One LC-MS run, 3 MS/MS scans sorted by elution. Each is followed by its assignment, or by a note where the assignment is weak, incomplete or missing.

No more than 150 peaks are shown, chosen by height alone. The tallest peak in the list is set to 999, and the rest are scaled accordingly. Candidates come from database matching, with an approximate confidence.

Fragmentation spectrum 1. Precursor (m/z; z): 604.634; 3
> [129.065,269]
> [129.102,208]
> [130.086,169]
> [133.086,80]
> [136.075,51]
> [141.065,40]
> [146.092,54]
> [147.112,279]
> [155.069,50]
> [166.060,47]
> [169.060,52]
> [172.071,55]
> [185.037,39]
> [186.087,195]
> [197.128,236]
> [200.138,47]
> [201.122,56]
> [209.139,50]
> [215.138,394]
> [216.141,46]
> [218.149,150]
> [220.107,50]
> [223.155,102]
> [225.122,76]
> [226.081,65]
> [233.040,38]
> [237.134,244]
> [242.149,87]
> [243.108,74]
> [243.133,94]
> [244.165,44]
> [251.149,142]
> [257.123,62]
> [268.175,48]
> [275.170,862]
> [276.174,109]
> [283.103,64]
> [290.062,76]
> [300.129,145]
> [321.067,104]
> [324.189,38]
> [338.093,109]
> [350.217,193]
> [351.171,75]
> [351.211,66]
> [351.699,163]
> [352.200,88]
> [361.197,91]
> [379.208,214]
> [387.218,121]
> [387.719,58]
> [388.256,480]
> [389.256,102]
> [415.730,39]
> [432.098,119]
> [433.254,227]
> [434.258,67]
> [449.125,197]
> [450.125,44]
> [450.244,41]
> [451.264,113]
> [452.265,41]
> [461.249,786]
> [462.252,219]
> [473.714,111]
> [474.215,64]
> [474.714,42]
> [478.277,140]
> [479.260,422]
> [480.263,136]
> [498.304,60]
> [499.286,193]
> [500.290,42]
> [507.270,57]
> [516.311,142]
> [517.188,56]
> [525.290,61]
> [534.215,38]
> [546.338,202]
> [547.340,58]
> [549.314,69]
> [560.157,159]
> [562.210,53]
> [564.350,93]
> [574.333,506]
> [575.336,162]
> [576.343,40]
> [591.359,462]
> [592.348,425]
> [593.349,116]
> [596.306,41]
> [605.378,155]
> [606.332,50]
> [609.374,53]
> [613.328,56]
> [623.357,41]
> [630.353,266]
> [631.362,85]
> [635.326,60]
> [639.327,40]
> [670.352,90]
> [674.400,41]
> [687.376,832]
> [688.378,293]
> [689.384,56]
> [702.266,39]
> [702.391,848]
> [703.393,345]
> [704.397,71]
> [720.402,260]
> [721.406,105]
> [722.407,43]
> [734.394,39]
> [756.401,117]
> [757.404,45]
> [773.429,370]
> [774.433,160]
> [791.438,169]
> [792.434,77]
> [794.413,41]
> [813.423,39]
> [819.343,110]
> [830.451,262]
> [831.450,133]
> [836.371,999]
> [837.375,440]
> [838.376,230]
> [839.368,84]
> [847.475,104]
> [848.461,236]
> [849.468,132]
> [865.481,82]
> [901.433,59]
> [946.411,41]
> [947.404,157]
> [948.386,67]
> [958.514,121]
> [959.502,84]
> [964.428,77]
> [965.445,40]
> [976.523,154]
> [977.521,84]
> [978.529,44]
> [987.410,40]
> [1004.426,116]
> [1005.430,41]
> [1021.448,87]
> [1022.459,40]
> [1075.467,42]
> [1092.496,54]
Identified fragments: 147.112 is y1 | 218.149 is y2 | 275.170 is y3 | 388.256 is y4 | 516.311 is y5 | 630.353 is y6 | 687.376 is y7 | 836.371 is y8 | 964.428 is y9 | 1021.448 is y10 | 1092.496 is y11 | 243.133 is b2 | 479.260 is b4 | 592.348 is b5 | 720.402 is b6 | 791.438 is b7 | 848.461 is b8 | 976.523 is b9 | 129.102 is y1-18 | 130.086 is y1-17 | 200.138 is y2-18 | 201.122 is y2-17 | 499.286 is y5-17 | 613.328 is y6-17 | 670.352 is y7-17 | 819.343 is y8-17 | 947.404 is y9-17 | 1004.426 is y10-17 | 1075.467 is y11-17 | 225.122 is b2-18 | 324.189 is b3-18 | 461.249 is b4-18 | 574.333 is b5-18 | 702.391 is b6-18 | 351.699 is b6-18^2+ | 773.429 is b7-18 | 387.218 is b7-18^2+ | 830.451 is b8-18 | 415.730 is b8-18^2+ | 958.514 is b9-18 | 215.138 is a2 | 451.264 is a4 | 564.350 is a5 | 129.065 is internal AG | 172.071 is internal GN | 186.087 is internal GQ | 209.139 is internal VH-28 | 223.155 is internal HL-28 | 237.134 is internal VH | 242.149 is internal LQ | 243.108 is internal NQ | 251.149 is internal HL | 257.123 is internal QAG | 300.129 is internal GNQ | 321.067 is internal C[+45.9877]GN | 350.217 is internal IVH | 379.208 is internal HLQ | 449.125 is internal QC[+45.9877]GN | 450.244 is internal HLQA | 478.277 is internal VHLQ | 216.141 is a2 isotope | 276.174 is y3 isotope | 352.200 is b6-18^2+ isotope | 387.719 is b7-18^2+ isotope | 389.256 is y4 isotope | 450.125 is internal QC[+45.9877]GN isotope | 452.265 is a4 isotope | 462.252 is b4-18 isotope | 480.263 is b4 isotope | 500.290 is y5-17 isotope | 575.336 is b5-18 isotope | 576.343 is b5-18 2nd isotope | 593.349 is b5 isotope | 631.362 is y6 isotope | 688.378 is y7 isotope | 689.384 is y7 2nd isotope | 703.393 is b6-18 isotope | 704.397 is b6-18 2nd isotope | 721.406 is b6 isotope | 722.407 is b6 2nd isotope | 774.433 is b7-18 isotope | 792.434 is b7 isotope | 831.450 is b8-18 isotope | 837.375 is y8 isotope | 838.376 is y8 2nd isotope | 849.468 is b8 isotope | 977.521 is b9 isotope | 978.529 is b9 2nd isotope | 1005.430 is y10-17 isotope | 1022.459 is y10 isotope
Candidate: EIVHLQAGQC[+45.9877]GNQIGAK - 45% or EIVHIQAGQC[+45.9877]GNQIGAK - 45%
Measured neutral mass: 1810.880 Da

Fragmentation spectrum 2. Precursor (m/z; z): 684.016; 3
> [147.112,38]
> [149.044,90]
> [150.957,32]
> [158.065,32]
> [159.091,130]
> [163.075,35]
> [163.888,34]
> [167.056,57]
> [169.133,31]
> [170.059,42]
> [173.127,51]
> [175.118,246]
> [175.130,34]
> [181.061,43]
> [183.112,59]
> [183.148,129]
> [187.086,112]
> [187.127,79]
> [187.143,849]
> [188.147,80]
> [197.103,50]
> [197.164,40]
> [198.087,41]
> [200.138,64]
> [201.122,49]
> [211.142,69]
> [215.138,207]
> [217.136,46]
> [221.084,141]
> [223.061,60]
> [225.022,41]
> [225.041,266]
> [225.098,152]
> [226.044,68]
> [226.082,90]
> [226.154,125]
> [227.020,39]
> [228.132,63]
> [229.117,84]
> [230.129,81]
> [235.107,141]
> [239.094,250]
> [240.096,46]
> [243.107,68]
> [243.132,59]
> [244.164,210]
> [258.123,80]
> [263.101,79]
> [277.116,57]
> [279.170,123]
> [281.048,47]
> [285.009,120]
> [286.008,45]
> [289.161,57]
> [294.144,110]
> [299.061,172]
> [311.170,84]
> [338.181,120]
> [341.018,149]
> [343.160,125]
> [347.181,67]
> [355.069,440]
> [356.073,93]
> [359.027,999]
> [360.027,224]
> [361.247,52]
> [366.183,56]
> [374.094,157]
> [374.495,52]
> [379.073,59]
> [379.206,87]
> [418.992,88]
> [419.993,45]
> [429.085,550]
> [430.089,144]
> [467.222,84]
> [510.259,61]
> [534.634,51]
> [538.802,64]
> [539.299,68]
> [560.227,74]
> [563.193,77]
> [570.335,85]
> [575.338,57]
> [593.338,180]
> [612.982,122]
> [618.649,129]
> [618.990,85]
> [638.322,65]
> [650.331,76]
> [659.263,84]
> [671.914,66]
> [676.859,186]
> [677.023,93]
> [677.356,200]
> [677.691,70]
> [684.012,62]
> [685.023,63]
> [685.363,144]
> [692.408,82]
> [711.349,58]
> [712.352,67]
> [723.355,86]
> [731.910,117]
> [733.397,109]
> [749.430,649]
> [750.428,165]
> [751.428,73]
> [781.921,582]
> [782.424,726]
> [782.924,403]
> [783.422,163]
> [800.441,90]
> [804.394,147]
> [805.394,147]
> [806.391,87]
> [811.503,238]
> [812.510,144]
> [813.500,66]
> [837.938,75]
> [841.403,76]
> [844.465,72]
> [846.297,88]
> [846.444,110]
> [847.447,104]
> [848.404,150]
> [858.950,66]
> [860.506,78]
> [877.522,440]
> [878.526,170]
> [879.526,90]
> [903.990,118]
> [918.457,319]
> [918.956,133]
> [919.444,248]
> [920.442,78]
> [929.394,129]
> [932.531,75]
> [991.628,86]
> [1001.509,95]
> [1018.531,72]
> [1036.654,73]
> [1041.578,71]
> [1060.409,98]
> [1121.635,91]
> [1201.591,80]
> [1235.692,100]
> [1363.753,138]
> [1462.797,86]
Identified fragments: 175.118 is y1 | 379.206 is y3 | 593.338 is y5 | 692.408 is y6 | 749.430 is y7 | 877.522 is y8 | 1121.635 is y10 | 1235.692 is y11 | 1363.753 is y12 | 1462.797 is y13 | 731.910 is y13^2+ | 800.441 is y14^2+ | 918.457 is y16^2+ | 650.331 is y17^3+ | 215.138 is b2 | 929.394 is b8 | 575.338 is y5-18 | 860.506 is y8-17 | 187.143 is a2 | 684.012 is precursor^3+ | 374.094 is internal C[+45.9877]SH | 188.147 is a2 isotope | 750.428 is y7 isotope | 751.428 is y7 2nd isotope | 878.526 is y8 isotope | 879.526 is y8 2nd isotope | 918.956 is y16^2+ isotope
Candidate: TIC[+45.9877]SHVQNMIKGVTLGFR - 90%
Measured neutral mass: 2049.026 Da

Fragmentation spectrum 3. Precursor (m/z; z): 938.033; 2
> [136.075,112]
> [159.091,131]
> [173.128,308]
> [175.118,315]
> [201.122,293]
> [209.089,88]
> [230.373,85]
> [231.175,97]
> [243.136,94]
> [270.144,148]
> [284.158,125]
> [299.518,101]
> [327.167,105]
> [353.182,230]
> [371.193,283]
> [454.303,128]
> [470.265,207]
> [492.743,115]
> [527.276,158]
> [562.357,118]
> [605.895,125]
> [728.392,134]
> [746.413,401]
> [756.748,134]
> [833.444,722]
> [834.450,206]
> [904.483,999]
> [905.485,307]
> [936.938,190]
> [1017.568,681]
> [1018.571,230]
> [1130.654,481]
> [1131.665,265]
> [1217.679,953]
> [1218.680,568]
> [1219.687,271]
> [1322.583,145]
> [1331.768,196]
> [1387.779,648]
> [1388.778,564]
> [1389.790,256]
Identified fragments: 175.118 is y1 | 746.413 is y8 | 833.444 is y9 | 904.483 is y10 | 1017.568 is y11 | 1130.654 is y12 | 1217.679 is y13 | 1387.779 is y15 | 201.122 is b2 | 284.158 is b3-18 | 371.193 is b4-18 | 527.276 is b6-18 | 173.128 is a2 | 834.450 is y9 isotope | 905.485 is y10 isotope | 1018.571 is y11 isotope | 1131.665 is y12 isotope | 1218.680 is y13 isotope | 1219.687 is y13 2nd isotope | 1388.778 is y15 isotope | 1389.790 is y15 2nd isotope
Candidate: SLTSVGLSLLASGGTATALR - 90%
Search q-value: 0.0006 | Measured neutral mass: 1874.051 Da

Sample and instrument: Sample origin: Canis lupus familiaris. The study asks how oncogenic hepatocytes trigger cell competition through FGF21, and whether S-nitrosylation of ASK1 drives this. This proteomics run maps S-nitrosylated cysteines on FLAG-tagged canine ASK1 from MDCK cells after tetracycline-induced Scrib knockdown. Recorded for this sample: strain: MDCK; material: cells; genotype: FLAG-tagged ASK1 stable expression with tetracycline-inducible Scrib shRNA; extract: biotin switch, anti-FLAG immunoprecipitation of ASK1, trypsin digest. The protease here was trypsin. The measurements were made on Q Exactive.